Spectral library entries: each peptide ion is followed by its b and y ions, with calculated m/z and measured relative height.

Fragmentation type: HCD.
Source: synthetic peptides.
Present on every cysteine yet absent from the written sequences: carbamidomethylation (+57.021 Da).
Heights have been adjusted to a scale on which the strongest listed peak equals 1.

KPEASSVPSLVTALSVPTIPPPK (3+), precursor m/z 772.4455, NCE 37
147.113 = 0.05 "y1"
171.113 = 0.02 "y3(2+)"
226.155 = 0.04 "b2"
244.166 = 0.12 "y2"
341.218 = 0.29 "y3"
355.198 = 0.04 "b3"
375.231 = 0.01 "y7(2+)"
398.714 = 0.01 "b8(2+)"
426.235 = 0.02 "b4"
438.271 = 1.00 "y4"
442.230 = 0.01 "b9(2+)"
498.772 = 0.03 "b10(2+)"
513.267 = 0.01 "b5"
548.306 = 0.03 "b11(2+)"
598.830 = 0.04 "b12(2+)"
600.299 = 0.03 "b6"
634.348 = 0.01 "b13(2+)"
699.367 = 0.30 "b7"
734.406 = 0.01 "b15(2+)"
749.456 = 0.20 "y7"
832.467 = 0.01 "b17(2+)"
848.524 = 0.03 "y8"
883.452 = 0.12 "b9"
935.556 = 0.06 "y9"
996.536 = 0.15 "b10"
1048.640 = 0.03 "y10"
1095.604 = 0.06 "b11"
1119.677 = 0.01 "y11"
1196.652 = 0.01 "b12"
1220.725 = 0.01 "y12"
1267.689 = 0.02 "b13"

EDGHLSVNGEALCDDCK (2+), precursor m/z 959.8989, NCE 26
147.113 = 0.06 "y1"
307.143 = 0.85 "y2"
422.170 = 0.29 "y3"
439.157 = 0.59 "b4"
537.197 = 0.34 "y4"
552.241 = 1.00 "b5"
639.273 = 0.44 "b6"
697.228 = 0.46 "y5"
738.342 = 0.33 "b7"
809.353 = 0.29 "y14(2+)"
810.312 = 0.11 "y6"
837.864 = 0.98 "y15(2+)"
852.385 = 0.25 "b8"
881.349 = 0.45 "y7"
895.378 = 0.08 "y16(2+)"
909.406 = 0.07 "b9"
1038.449 = 0.18 "b10"
1109.486 = 0.21 "b11"
1181.456 = 0.83 "y10"
1222.570 = 0.11 "b12"
1280.525 = 0.24 "y11"
1367.557 = 0.83 "y12"
1480.641 = 0.26 "y13"

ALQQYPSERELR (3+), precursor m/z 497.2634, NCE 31
175.119 = 0.07 "y1"
185.128 = 0.12 "b2"
287.177 = 0.02 "y4(2+)"
288.203 = 0.20 "y2"
313.187 = 0.03 "b3"
351.698 = 0.01 "y5(2+)"
395.214 = 0.06 "y6(2+)"
417.246 = 0.02 "y3"
441.246 = 0.01 "b4"
443.741 = 0.46 "y7(2+)"
525.272 = 0.40 "y8(2+)"
573.347 = 0.02 "y4"
589.302 = 0.65 "y9(2+)"
604.309 = 0.01 "b5"
653.331 = 1.00 "y10(2+)"
658.336 = 0.01 "b11(2+)"
701.362 = 0.01 "b6"
702.389 = 0.01 "y5"
709.873 = 0.04 "y11(2+)"
789.421 = 0.01 "y6"
886.474 = 0.03 "y7"
1049.537 = 0.01 "y8"